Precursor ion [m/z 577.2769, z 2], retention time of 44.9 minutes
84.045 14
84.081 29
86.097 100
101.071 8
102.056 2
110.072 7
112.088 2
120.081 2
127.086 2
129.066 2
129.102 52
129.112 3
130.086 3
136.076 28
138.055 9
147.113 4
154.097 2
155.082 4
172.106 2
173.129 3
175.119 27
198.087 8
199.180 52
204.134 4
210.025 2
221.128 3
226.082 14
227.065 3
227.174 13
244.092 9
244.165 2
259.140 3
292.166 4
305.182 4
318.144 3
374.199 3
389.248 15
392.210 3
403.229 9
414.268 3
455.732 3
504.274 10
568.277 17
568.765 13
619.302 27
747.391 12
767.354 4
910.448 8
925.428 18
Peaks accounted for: 175.119 is y1, 389.248 is y3, 504.274 is y4, 619.302 is y5, 747.391 is y6, 374.199 is y6++, 910.448 is y7, 455.732 is y7++, 244.092 is b2, 259.140 is y2-NH3, 226.082 is b2-H2O, 227.065 is b2-NH3, 101.071 is a1, 568.277 is parent-H2O++, 568.765 is parent-NH3++, 292.166 is int YK, 84.045 is imm Q-NH3, 84.081 is imm K-NH3, 86.097 is imm L/I, 112.088 is imm R-NH3, 129.112 is imm R, 136.076 is imm Y
Candidates, best first:
1. QDYKDDITR (very strong)
PTMs: none; Backbone bonds with an ion: 6 of 8; Measured neutral mass: 1152.539 Da; Order not shown by the fragments: Q1-D2, I7-T8

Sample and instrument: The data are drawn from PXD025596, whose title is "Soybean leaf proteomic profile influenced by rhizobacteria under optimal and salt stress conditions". Taxonomy: Glycine max. Sample conditions: material: leaf; setting: growth chamber, vermiculite; time: 28 days after planting. Peptides were generated by digestion with trypsin. Data acquired on Q Exactive HF.